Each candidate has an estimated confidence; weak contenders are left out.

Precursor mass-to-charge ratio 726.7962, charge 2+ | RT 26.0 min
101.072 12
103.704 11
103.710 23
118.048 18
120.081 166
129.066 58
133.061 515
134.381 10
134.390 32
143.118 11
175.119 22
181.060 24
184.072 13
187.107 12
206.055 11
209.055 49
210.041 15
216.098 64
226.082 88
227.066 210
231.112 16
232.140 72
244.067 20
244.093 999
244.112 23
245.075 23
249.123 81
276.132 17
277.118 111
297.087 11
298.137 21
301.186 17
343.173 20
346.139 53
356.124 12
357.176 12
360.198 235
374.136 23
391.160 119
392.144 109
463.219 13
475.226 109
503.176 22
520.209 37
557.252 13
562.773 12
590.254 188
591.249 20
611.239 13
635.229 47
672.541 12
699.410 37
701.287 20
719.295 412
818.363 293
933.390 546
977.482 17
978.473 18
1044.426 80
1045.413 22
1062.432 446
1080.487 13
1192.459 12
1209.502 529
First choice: DQFEDVEDDQGR
Posterior probability: 99%
Mods: none
Formula: C58H85N17O27
Calculated monoisotopic mass: 1451.5801 Da
Precursor error: -1.5 ppm
Explained intensity: 81%
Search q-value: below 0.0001
Neutral mass: 1451.578 Da
Stretches of unproven order: D1-Q2
Ion assignments: [(175.12, "y1"), (232.14, "y2"), (360.20, "y3"), (475.23, "y4"), (590.25, "y5"), (719.30, "y6"), (818.36, "y7"), (933.39, "y8"), (1062.43, "y9"), (1209.50, "y10"), (244.09, "b2"), (391.16, "b3"), (635.23, "b5"), (343.17, "y3-NH3"), (701.29, "y6-H2O"), (1044.43, "y9-H2O"), (1045.41, "y9-NH3"), (226.08, "b2-H2O"), (227.07, "b2-NH3"), (374.14, "b3-NH3"), (503.18, "b4-NH3"), (216.10, "a2"), (245.08, "ED internal"), (249.12, "FE-CO internal"), (276.13, "QF internal"), (277.12, "FE internal"), (392.14, "FED internal"), (101.07, "imm. Q"), (120.08, "imm. F")]

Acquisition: The material is from Paracoccus denitrificans SD1. The sample: material: cells. Peptides were generated by digestion with trypsin. Instrument: Orbitrap Exploris 480; fragmentation: HCD.